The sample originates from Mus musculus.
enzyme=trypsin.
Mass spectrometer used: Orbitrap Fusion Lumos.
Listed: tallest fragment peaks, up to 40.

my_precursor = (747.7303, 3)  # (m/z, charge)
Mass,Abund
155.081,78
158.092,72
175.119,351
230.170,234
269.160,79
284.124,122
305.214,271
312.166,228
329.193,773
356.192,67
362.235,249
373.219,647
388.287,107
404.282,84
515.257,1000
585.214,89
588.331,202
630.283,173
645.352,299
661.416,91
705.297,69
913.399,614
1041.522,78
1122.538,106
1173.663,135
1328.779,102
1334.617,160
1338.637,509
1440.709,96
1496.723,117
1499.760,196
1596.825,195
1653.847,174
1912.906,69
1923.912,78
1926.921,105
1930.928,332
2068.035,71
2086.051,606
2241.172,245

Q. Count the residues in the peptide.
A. Residue count: 17.

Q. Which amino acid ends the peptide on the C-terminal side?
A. Arginine, i.e. R.

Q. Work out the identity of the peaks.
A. y1 +R at 175.119, y3 +PG at 329.193, y5 +GE at 515.257, y6 +D at 630.283, y9 +PGE at 913.399, y13 at 1596.825, y14 +G at 1653.847, b1 +[TMTpro]-G at 362.235, b3 +PE at 588.331, b4 +G at 645.352, b8 at 1328.779, y1-NH3 at 158.092, y3-NH3 at 312.166, parent at 2241.172, int. GP at 155.081, int. PEG at 284.124, int. PGEDGE at 585.214, whole tag at 305.214

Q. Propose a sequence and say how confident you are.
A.
* [TMTpro]-GPEGPPGK[TMTpro]PGEDGEPGR - 99%
Probably mixed in: [TMTpro]-VGVTEGC[Carbamidomethyl]DPTR (2+, m/z 747.88): y3 at 373.219, b4 at 661.416, y6 at 705.297, b8 at 1122.538